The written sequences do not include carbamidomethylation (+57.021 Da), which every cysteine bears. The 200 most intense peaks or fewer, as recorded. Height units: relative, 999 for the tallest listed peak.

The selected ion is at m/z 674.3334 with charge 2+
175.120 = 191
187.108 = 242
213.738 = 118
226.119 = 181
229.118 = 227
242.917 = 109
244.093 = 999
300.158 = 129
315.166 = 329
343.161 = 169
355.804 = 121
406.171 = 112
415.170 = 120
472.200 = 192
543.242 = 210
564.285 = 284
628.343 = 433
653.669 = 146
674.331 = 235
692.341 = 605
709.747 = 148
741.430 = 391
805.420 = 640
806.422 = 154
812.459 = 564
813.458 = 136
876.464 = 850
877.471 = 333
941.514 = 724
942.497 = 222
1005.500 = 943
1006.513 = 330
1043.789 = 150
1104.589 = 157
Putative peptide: AGDVEAIQEM(+15.99)IR (99%)
Elemental formula: C55H94N16O21S
Theoretical neutral mass: 1346.6500 Da
Share of listed intensity explained: 75%
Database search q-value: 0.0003
Protein match: Uncharacterized protein (RvY_06254-2, A0A1D1V1G0)
Neutral mass: 1346.652 Da
Peak identities: 175.120 = y1, 229.118 = internal VE, 244.093 = b3, 300.158 = internal VEA, 315.166 = a4, 343.161 = b4, 472.200 = b5, 543.242 = b6, 564.285 = y4, 628.343 = y5-CH4SO, 674.331 = parent++, 692.341 = y5, 741.430 = y6-CH4SO, 805.420 = y6, 806.422 = y6 13C, 812.459 = y7-CH4SO, 813.458 = y7-CH4SO 13C, 876.464 = y7, 877.471 = y7 13C, 1005.500 = y8, 1104.589 = y9

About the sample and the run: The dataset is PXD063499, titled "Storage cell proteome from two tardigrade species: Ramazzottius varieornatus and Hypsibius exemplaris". Organisms in this study: Ramazzottius varieornatus and Hypsibius exemplaris. Sample details: material: storage cells; treatment: starved 48 h. Cleavage enzyme: trypsin. Fragment spectra were generated by HCD and measured on Orbitrap Exploris 480.